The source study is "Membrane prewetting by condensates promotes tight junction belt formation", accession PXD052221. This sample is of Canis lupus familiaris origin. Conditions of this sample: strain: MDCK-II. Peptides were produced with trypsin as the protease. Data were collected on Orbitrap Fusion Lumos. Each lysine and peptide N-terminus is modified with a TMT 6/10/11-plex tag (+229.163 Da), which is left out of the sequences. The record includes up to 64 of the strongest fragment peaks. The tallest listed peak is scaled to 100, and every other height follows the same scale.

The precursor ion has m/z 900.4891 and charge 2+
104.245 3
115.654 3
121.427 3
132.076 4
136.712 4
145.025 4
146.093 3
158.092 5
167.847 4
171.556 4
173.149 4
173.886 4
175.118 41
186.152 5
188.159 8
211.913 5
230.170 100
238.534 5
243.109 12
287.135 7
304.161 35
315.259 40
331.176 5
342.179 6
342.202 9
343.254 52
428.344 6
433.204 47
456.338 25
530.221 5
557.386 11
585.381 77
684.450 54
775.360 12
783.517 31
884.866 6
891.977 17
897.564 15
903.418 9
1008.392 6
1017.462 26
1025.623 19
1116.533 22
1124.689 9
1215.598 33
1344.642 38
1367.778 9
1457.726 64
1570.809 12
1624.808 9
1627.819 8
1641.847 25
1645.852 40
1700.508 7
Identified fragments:
mz,ion
158.092,y(1)-NH3
175.118,y(1)
230.170,tag ion
243.109,NQ internal
287.135,y(2)-NH3
304.161,y(2)
315.259,a(1)
342.179,VNQ internal
342.202,LEV internal
343.254,b(1)
428.344,a(2)
433.204,y(3)
456.338,b(2)
530.221,y(4)-H2O
557.386,a(3)
585.381,b(3)
684.450,b(4)
775.360,y(6)
783.517,b(5)
891.977,parent-NH3^2
897.564,b(6)
903.418,y(7)
1017.462,y(8)
1025.623,b(7)
1116.533,y(9)
1124.689,b(8)
1215.598,y(10)
1344.642,y(11)
1367.778,b(10)
1457.726,y(12)
Top hit: ILEVVNQVQDEER (prob. 99%)
PTMs: only the fixed ones; Formula: C74[13C]4H131N20[15N]O27; Theoretical neutral mass: 1798.9628 Da; Precursor mass error: +0.5 ppm; Matched intensity: 83%